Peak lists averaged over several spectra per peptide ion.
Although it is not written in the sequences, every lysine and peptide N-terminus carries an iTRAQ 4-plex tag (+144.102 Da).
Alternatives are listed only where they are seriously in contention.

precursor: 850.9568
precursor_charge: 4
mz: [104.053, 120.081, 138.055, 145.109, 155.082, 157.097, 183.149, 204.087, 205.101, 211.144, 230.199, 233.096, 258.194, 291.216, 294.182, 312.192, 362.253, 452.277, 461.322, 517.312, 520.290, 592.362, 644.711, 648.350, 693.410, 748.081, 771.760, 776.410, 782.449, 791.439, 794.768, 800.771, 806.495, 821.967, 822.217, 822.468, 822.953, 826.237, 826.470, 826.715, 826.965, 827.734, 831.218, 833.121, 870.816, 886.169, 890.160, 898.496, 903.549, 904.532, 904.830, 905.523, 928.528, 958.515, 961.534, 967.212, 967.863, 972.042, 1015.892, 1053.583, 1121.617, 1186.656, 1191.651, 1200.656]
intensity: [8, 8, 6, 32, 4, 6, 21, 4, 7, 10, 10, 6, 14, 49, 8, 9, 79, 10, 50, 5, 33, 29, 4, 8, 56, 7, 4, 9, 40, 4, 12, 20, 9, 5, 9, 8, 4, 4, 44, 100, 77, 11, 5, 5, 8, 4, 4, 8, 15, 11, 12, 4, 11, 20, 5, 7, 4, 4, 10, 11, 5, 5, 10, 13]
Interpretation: LFDQQLS(+79.97)PGLRPRPQVPGEASPITMVAK - 85%; else LFDQQLSPGLRPRPQVPGEAS(+79.97)PITMVAK - 15%
The peaks do not settle the modification site.
Modified residues: phosphorylation on S7
Theoretical neutral mass: 3399.7982 Da
Organism: Mus musculus
Fragment annotation for the leading candidate:
826.715 → p-98^4+ isotope
362.253 → y2
826.965 → p-98^4+ 2nd isotope
693.410 → y5
461.322 → y3
291.216 → y1
826.470 → p-98^4+
782.449 → y21^3+
520.290 → b3
145.109 → tag ion
592.362 → y4
183.149 → internal PI-28
958.515 → b7-98
903.549 → y7
258.194 → b1
1200.656 → b21-98^2+
211.144 → internal PI
452.277 → y7^2+
230.199 → a1
806.495 → y6
312.192 → internal PIT
776.410 → b5
294.182 → internal PIT-18
120.081 → imm(F)
648.350 → b4
104.053 → imm(M)
205.101 → internal TM-28
233.096 → internal TM
961.534 → y17^2+
1121.617 → b19-98^2+
155.082 → internal PG

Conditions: Origin (species): Mus musculus. Fragmentation type: HCD.